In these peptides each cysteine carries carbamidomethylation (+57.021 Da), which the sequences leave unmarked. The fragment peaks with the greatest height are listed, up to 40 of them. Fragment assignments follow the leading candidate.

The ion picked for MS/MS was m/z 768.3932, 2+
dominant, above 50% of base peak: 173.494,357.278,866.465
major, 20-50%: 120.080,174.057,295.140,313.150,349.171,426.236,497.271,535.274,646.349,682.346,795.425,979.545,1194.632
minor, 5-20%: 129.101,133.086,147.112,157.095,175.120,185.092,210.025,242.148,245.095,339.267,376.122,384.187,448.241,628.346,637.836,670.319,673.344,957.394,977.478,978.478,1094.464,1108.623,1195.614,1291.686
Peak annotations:
147.112: y1
349.171: y3
448.241: y4
535.274: y5
682.346: y6
795.425: y7
866.465: y8
979.545: y9
1194.632: y11
1291.686: y12
646.349: y12++
174.057: b1
245.095: b2
670.319: b6
129.101: y1-H2O
637.836: y12-NH3++
673.344: y13-NH3++
157.095: internal-PS-CO
185.092: internal-PS
242.148: internal-QL
295.140: internal-PSQ-H2O
313.150: internal-PSQ
384.187: internal-APSQ
426.236: internal-PSQL
497.271: internal-PSQLA
120.080: imm(F)
Proposed peptide: [Acetyl]-MAPSQLALFSVSDK (0.99)
Formula: C68H110N16O22S | Theoretical neutral mass: 1534.7701 Da | Mass error: +1.1 ppm | Explained intensity: 66% | Cleavages seen: 11 of 13 | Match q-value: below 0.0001 | From protein: Bifunctional purine biosynthesis protein ATIC (Atic, Q9CWJ9) | Neutral mass: 1534.772 Da | Order not shown by the fragments: S4-Q5, S12-D13

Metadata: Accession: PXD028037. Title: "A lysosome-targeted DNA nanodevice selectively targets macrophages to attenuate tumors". Taxonomy: Mus musculus. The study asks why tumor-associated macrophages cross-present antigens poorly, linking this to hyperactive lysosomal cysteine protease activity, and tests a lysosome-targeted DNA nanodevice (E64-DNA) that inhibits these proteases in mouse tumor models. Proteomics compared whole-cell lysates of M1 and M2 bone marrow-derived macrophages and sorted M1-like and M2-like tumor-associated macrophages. Protease: trypsin. The mass spectrometer used was Orbitrap Fusion Lumos, with HCD as the fragmentation method.